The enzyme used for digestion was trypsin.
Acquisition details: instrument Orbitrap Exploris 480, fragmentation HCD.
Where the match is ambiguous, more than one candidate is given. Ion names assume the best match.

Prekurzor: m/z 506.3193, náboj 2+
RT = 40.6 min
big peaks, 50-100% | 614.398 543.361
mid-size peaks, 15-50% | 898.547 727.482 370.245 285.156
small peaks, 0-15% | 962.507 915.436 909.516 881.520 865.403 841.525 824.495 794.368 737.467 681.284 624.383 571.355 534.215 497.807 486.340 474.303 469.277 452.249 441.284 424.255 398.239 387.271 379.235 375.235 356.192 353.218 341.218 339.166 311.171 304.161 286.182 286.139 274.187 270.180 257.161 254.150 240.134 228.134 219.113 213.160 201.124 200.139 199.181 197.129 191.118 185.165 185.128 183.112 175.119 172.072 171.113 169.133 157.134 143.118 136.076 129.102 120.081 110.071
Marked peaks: y(1) = 175.119, y(2) = 274.187, y(3) = 387.271, y(4) = 486.340, y(5) = 543.361, y(6) = 614.398, y(7) = 727.482, y(8) = 841.525, y(9) = 898.547, b(2) = 171.113, b(3) = 285.156, b(4) = 398.239, b(5) = 469.277, y(3)-NH3 = 370.245, y(8)-NH3 = 824.495, y(9)-NH3 = 881.520, b(5)-NH3 = 452.249, a(2) = 143.118, a(3) = 257.161, a(5) = 441.284, precursor-NH3²⁺ = 497.807, int IA-CO = 157.134, int GN = 172.072, int IA = 185.128, int VL-CO = 185.165, int NI-CO = 200.139, int VL = 213.160, int NI = 228.134, int GVL = 270.180, int IAGV = 341.218, int GNIA = 356.192
Putative IDs:
1. LGNIAGVLVR - 99%
Error: +0.4 ppm
Intensity explained: 80%
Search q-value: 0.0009
From protein: Translation initiation factor IF-2 (infB, A0A8I0R738)
Neutral mass: 1010.624 Da